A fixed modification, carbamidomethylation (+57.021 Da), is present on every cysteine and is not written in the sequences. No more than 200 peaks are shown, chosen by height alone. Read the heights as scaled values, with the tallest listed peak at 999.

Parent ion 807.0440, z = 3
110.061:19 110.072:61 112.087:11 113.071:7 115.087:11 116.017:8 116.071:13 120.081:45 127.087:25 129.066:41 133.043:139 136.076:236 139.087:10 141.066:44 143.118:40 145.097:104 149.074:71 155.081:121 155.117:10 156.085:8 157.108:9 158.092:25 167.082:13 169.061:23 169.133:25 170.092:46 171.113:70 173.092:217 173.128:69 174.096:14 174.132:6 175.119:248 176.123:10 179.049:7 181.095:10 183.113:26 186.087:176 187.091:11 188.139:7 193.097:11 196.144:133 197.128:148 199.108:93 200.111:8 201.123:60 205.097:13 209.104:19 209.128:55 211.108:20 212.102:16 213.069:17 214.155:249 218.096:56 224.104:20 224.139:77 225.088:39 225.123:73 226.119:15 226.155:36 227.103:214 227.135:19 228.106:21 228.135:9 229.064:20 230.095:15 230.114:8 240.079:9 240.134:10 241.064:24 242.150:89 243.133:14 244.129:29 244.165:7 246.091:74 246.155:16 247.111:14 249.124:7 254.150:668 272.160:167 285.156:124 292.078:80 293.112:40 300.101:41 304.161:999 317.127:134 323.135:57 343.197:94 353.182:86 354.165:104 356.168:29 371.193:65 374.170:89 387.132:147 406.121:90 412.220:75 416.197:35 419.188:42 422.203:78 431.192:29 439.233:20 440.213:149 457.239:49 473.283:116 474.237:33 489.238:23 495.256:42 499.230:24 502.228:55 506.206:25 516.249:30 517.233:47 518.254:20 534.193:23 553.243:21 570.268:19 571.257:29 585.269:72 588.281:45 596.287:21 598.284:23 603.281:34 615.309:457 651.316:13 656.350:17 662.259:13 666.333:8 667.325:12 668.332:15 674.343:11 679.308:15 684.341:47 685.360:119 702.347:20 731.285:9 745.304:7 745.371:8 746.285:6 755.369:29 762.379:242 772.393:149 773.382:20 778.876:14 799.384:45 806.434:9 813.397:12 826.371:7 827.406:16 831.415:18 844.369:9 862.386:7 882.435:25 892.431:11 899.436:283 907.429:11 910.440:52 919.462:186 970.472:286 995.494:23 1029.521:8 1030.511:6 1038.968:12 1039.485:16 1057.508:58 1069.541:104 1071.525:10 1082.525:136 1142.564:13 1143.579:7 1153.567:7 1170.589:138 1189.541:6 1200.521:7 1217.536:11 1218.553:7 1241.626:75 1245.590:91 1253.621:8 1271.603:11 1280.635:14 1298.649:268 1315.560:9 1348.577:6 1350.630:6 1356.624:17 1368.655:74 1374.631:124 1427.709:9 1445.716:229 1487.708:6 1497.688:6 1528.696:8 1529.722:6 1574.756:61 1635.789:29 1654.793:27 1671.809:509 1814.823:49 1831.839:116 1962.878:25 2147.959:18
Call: ATVANMCPEFGATVAHFPVDER (confidence 99%)
Molecular formula: C105H159N29O33S2; Calculated monoisotopic mass: 2418.1097 Da; Precursor mass error: +0.2 ppm; Share of listed intensity explained: 66%; Backbone bonds with an ion: 20 of 21; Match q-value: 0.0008; Measured neutral mass: 2418.110 Da
Identified fragments:
ion	m/z
imm H	110.07
imm R-NH3	112.09
imm F	120.08
int(GA)	129.07
imm C(cam)	133.04
int(VA-CO)	143.12
a2+	145.10
b2-H2O+	155.08
b2-H2O+ 13C	156.09
y1-H2O+	157.11
y1-NH3+	158.09
int(PV-CO)	169.13
int(VA)	171.11
b2+	173.09
int(TV-CO)	173.13
b2+ 13C	174.10
int(TV-CO) 13C	174.13
y1+	175.12
y1+ 13C	176.12
int(TV-H2O)	183.11
int(AN)	186.09
int(AN) 13C	187.09
int(PV)	197.13
int(PE-CO)	199.11
int(PE-CO) 13C	200.11
int(TV)	201.12
int(FG)	205.10
int(AH)	209.10
int(GAT-H2O)	212.10
int(NM-CO)	218.10
int(PE)	227.10
int(PE) 13C	228.11
int(GAT)	230.11
a3+	244.17
int(NM)	246.09
b3-H2O+	254.15
b3+	272.16
int(VAN)	285.16
int(MC)	292.08
y2+	304.16
int(ANM)	317.13
b4+	343.20
int(PEF)	374.17
int(CPE)	387.13
int(NMC)	406.12
int(VANM)	416.20
y3+	419.19
int(PEFG)	431.19
b5-H2O+	439.23
b5-NH3+	440.21
b5+	457.24
int(PEFGA)	502.23
y4+	518.25
b6-H2O+	570.27
b6-NH3+	571.26
b6+	588.28
y5-NH3+	598.28
int(PEFGAT)	603.28
y5+	615.31
b7-NH3+	731.29
y6+	762.38
y14-H2O++	778.88
y15-H2O++	827.41
y7+	899.44
y8+	970.47
y18++	1038.97
y9+	1069.54
y10-NH3+	1153.57
y10+	1170.59
y11+	1241.63
y12-H2O+	1280.64
y12+	1298.65
y13-H2O+	1427.71
y13+	1445.72
y14+	1574.76
y15-NH3+	1654.79
y15+	1671.81
y16-NH3+	1814.82
y16+	1831.84
y17+	1962.88
y19+	2147.96

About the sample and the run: Species listed for the study: Spodoptera frugiperda and Trichoplusia ni. Conditions of this sample: strain: Sf21; material: cells; extract: tryptic peptides, high pH reversed-phase prefractionated; method: MaxQuant Andromeda peak list, HCD FTMS. Proteins were proteolysed with trypsin. Peaks come from MaxQuant's processed lists, in which most multiply charged fragments are given as 1+.